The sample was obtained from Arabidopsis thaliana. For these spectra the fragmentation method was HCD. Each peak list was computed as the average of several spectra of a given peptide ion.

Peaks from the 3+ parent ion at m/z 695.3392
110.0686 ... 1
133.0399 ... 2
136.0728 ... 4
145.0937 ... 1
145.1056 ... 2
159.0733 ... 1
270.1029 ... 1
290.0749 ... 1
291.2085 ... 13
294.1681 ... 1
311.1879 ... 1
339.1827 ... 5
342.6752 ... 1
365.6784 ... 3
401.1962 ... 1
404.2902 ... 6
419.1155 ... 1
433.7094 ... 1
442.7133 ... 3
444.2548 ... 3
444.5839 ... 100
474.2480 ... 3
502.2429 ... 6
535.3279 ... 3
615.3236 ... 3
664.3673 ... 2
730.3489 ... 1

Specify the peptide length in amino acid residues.
16 residues.

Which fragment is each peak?
110.07 H immonium; 133.04 C(cam) immonium; 136.07 Y immonium; 145.11 cleaved tag; 291.21 y1; 311.19 a2; 339.18 b2; 365.68 b5²⁺; 401.20 b6²⁺; 404.29 y2; 419.12 internal C[+57.0215]EE; 442.71 b7-H2O²⁺; 474.25 a3; 502.24 b3; 535.33 y3; 615.32 b4; 664.37 y4; 730.35 b5

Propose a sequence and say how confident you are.
[+144.1021]-GHYLN[+0.9840]ATAGTC[+57.0215]EEMIK[+144.1021] [99%]

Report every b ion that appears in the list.
b2, b3, b4, b5 and b6.

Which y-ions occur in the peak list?
y1, y2, y3 and y4.

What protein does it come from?
Ribulose bisphosphate carboxylase large chain (rbcL, O03042), residues 237 to 252; it is shared, with other genes numbering 1.